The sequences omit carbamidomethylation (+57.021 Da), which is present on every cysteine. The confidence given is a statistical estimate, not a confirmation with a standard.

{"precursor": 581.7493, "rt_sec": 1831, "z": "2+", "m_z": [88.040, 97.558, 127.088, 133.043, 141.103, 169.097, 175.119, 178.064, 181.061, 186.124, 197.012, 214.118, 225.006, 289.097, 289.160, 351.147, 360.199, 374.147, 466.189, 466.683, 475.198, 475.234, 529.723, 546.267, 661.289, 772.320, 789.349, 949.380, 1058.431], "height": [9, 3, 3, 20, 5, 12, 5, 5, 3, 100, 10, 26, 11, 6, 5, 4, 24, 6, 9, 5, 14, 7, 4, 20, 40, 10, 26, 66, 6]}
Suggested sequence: NVCQDADAGGR, probability 99%
Modifications: only the fixed ones | Chemical formula: C43H71N17O19S | Theoretical neutral mass: 1161.4833 Da | Bonds covered: 8 of 10 | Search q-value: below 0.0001 | Measured neutral mass: 1161.484 Da | Residues the ladder does not order: N1-V2
Assignments: 88.040 -> immonium D, 133.043 -> immonium C(cam), 175.119 -> y1, 186.124 -> a2, 214.118 -> b2, 289.097 -> int CQ, 289.160 -> y3, 360.199 -> y4, 374.147 -> b3, 466.189 -> y9-H2O²⁺, 466.683 -> y9-NH3²⁺, 475.198 -> y9²⁺, 475.234 -> y5, 546.267 -> y6, 661.289 -> y7, 772.320 -> y8-NH3, 789.349 -> y8, 949.380 -> y9

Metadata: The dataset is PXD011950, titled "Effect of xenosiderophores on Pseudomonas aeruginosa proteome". This one is from Pseudomonas aeruginosa PAO1. Recorded for this sample: strain: PAO1; material: cell lysate; medium: iron-starvation medium. Digested with trypsin. The experiment used Q Exactive as its mass spectrometer.